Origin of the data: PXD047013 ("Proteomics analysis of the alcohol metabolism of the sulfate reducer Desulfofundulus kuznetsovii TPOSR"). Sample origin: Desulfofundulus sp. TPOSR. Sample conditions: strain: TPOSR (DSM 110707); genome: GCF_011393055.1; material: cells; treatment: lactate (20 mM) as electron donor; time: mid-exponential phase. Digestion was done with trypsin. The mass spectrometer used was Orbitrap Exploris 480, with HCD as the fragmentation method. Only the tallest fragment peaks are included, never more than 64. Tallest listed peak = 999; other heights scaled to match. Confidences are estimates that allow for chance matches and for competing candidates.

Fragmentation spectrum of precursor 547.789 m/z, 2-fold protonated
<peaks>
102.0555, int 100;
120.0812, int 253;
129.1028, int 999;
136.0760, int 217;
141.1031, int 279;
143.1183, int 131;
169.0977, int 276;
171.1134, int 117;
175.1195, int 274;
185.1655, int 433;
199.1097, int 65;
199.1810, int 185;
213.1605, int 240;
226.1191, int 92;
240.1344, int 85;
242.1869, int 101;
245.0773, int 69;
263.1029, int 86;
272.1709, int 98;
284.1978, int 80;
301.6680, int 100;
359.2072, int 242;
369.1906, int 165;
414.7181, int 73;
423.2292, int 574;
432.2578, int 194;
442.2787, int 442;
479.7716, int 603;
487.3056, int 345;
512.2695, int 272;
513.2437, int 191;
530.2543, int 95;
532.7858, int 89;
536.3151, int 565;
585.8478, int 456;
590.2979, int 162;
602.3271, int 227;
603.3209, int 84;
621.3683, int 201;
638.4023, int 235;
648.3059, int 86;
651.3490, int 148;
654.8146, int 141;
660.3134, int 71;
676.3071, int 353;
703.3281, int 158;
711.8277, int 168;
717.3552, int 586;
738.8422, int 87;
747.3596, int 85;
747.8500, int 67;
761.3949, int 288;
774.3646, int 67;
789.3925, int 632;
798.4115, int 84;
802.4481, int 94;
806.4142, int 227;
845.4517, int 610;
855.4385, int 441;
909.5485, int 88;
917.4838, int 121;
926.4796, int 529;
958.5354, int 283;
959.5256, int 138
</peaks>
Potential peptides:
1) APAGFDLTFR (secure)
Modifications: none | Chemical formula: C51H75N13O14 | Calculated monoisotopic mass: 1093.5556 Da | Intensity explained: 26% | Bonds covered: 8 of 9 | From protein: Protein-glutamate methylesterase/protein-glutamine glutaminase (cheB, A0A1M6K171) | Location: 327-336 | Cleavage: one end was not made by the enzyme | Order not fixed by the main ion series: T8-F9
Fragment assignments:
y_3 423.2292
y_4 536.3151
y_8 926.4796
y_7 855.4385
a_2 141.1031
b_2 169.0977
y_1 175.1195
y_9²⁺ 512.2695
immonium F 120.0812
y_5 651.3490
int. PAG 226.1191
b_3 240.1344
y_6 798.4115